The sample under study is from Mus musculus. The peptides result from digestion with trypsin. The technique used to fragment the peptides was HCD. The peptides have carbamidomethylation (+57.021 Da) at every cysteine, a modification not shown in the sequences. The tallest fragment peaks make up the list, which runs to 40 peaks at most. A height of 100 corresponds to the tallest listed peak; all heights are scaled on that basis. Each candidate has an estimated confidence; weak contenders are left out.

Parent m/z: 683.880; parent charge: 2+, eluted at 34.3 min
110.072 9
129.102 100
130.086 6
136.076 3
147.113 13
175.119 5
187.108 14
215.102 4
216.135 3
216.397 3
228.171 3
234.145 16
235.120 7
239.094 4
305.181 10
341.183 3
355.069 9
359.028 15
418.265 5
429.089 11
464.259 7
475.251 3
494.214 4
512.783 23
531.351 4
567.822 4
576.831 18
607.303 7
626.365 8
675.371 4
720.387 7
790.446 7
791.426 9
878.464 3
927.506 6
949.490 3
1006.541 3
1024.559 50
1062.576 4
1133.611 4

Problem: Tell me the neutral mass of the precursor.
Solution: Computed: 1365.745 Da. Method: (m/z − 1.00728) × 2.

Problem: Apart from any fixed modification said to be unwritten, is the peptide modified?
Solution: No, none.

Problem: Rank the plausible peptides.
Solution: DVKPHCVLLASK
Probability correct: 0.99

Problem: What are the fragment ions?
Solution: y1 = 147.113; y2 = 234.145; y3 = 305.181; y4 = 418.265; y5 = 531.351; y7 = 790.446; y8 = 927.506; y8(2+) = 464.259; y9 = 1024.559; y9(2+) = 512.783; y10(2+) = 576.831; y11(2+) = 626.365; b2 = 215.102; b8 = 949.490; b8(2+) = 475.251; b9 = 1062.576; b10 = 1133.611; y1-18 = 129.102; y1-17 = 130.086; y2-18 = 216.135; y9-18 = 1006.541; y10-18(2+) = 567.822; a2 = 187.108; p-17(2+) = 675.371; int(VK) = 228.171; int(PH) = 235.120; int(PHCV) = 494.214; int(PHCVL) = 607.303; int(PHCVLL) = 720.387; imm. H = 110.072

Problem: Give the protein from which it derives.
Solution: Peripheral plasma membrane protein CASK (Cask, O70589), residues 141 to 152.